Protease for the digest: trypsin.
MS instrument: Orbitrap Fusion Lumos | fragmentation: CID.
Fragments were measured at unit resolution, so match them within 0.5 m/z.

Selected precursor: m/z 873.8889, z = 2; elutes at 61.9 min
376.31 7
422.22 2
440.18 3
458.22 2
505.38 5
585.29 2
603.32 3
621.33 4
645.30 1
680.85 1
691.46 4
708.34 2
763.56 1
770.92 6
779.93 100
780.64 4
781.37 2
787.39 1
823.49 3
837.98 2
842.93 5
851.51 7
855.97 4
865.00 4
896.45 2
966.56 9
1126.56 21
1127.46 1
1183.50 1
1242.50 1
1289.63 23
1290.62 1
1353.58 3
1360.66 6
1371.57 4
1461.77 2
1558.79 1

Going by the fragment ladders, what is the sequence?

Since the precursor at m/z 873.8889 has charge 2+, its neutral mass is 1745.763 Da.

y series (read from the C-terminus; start 19.018, water plus a proton):
y1 376.31: +357.29 = K(+229.16)
y2 505.38: +129.07 = E
y3 691.46: +186.08 = W
y4 851.51: +160.05 = C(+57.02)
y5 966.56: +115.05 = D
y6 1126.56: +160.00 = C(+57.02)
y7 1289.63: +163.07 = Y
y8 1360.66: +71.03 = A
MH+ minus the last y ion: 386.11 = residues not identified by this step

b-ion series, N-terminus onward, starting at 1.007 (a proton):
b(n) 621.33: +620.32 = residues not identified by this step
b(n) 781.37: +160.04 = C(+57.02)
b(n) 896.45: +115.08 = D
b(n) 1242.50: +346.05 = a gap, perhaps C(+57.02) + W
b(n) 1371.57: +129.07 = E
From the final b ion to the full peptide (MH+, water subtracted): 357.19 = K(+229.16)

Partial sequence: <386.11>AYC[Carbamidomethyl]DC[Carbamidomethyl]WEK[TMT6plex].

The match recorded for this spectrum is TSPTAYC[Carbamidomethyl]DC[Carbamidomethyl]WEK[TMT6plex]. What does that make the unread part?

The gap of 386.11 is TSPT, calculated 386.180.
Total: 1745.759 Da calculated, 1745.763 Da from the precursor.

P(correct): 99%
Matched peaks:
y1	376.31
b5-H2O	440.18
y2	505.38
b6-H2O	603.32
b6	621.33
y3	691.46
y10-H2O^2	770.92
y10^2	779.93
b7	781.37
y11^2	823.49
y4	851.51
prec-H2O^2	865.00
b8	896.45
y5	966.56
y6	1126.56
y6+i	1127.46
b10	1242.50
y7	1289.63
y7+i	1290.62
b11-H2O	1353.58
y8	1360.66
b11	1371.57